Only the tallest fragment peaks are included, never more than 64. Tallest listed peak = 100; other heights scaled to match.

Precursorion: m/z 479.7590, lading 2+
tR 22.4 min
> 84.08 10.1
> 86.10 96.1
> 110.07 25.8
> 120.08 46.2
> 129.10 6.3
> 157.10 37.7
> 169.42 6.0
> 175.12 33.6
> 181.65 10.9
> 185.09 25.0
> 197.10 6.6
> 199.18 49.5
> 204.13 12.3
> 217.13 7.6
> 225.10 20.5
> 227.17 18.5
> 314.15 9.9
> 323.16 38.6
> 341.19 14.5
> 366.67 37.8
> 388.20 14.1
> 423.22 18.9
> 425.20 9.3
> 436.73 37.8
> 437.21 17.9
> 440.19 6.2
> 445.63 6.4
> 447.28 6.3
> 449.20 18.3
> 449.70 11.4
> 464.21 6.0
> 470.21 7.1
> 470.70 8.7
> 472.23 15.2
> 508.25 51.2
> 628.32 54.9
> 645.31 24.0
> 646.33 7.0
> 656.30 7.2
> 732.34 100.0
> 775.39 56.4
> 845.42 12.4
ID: ILSHAFDR [near certain, 99%]
Modifications: none
Formula: C43H67N13O12
Precursor error: +0.2 ppm
Matched intensity: 60%
Measured neutral mass: 957.503 Da
Residues the ladder does not order: F6-D7
Fragment ions:
Imm-L/I: 86.10
Imm-H: 110.07
Imm-F: 120.08
y1: 175.12
SH-CO internal: 197.10
a2: 199.18
b4-H2O^2+: 217.13
SH internal: 225.10
b2: 227.17
y5^2+: 323.16
y6^2+: 366.67
y7^2+: 423.22
y3: 437.21
y4: 508.25
y5: 645.31
y6: 732.34
y7: 845.42

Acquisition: The sample was obtained from Arabidopsis thaliana. Sample conditions: material: seedlings; time: 1 week old; genotype: gyf-1 complemented with pGYF1-GYF1-GFP; treatment: GFP-Trap pull-down; extract: GFP-Trap immunoprecipitate, on-bead digest. The digesting enzyme was trypsin. MS2 spectra: HCD, acquired on Orbitrap Eclipse.